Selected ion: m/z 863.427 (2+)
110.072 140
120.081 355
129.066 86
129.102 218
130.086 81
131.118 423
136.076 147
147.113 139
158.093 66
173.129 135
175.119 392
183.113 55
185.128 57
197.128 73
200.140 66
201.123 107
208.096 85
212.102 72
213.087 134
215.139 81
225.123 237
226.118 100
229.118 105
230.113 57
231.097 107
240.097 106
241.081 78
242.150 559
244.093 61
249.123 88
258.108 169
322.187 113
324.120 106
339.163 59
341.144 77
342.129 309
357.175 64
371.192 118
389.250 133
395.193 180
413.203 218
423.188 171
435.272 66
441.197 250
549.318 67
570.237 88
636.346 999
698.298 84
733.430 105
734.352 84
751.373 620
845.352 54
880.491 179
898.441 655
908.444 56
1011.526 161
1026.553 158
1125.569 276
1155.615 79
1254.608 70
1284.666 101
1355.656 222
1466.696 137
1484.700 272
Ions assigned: 636.346 [y5+] | 898.441 [y7+] | 751.373 [y6+] | 242.150 [b2+] | 175.119 [y1+] | 120.081 [F immonium] | 1125.569 [y9+] | 1484.700 [y12+] | 225.123 [b2-NH3+] | 1355.656 [y11+] | 258.108 [internal QE] | 1011.526 [y8+] | 1466.696 [y12-H2O+] | 213.087 [internal ET-H2O] | 371.192 [b3+] | 322.187 [y2+] | 231.097 [internal ET] | 240.097 [internal QE-H2O] | 698.298 [b6-NH3+] | 734.352 [y6-NH3+] | 1254.608 [y10+] | 549.318 [y4+] | 158.093 [y1-NH3+] | 435.272 [y3+] | 357.175 [internal ENL] | 244.093 [internal EN] | 339.163 [internal ENL-H2O] | 230.113 [internal QE-CO]
Matches:
1. LQETENLFN(deam)SNLFR (0.99)
Monoisotopic mass: 1724.8370 Da | Explained intensity: 58% | Observed mass: 1724.839 Da | Order taken from the database: L1-Q2

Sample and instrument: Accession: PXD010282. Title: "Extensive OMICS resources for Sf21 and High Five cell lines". Species in the dataset: Spodoptera frugiperda and Trichoplusia ni. The sample: strain: Sf21; material: cells; extract: tryptic peptides, high pH reversed-phase prefractionated; method: MaxQuant Andromeda peak list, HCD FTMS. Digestion was done with trypsin. Note that fragments of known charge are reported as if singly charged.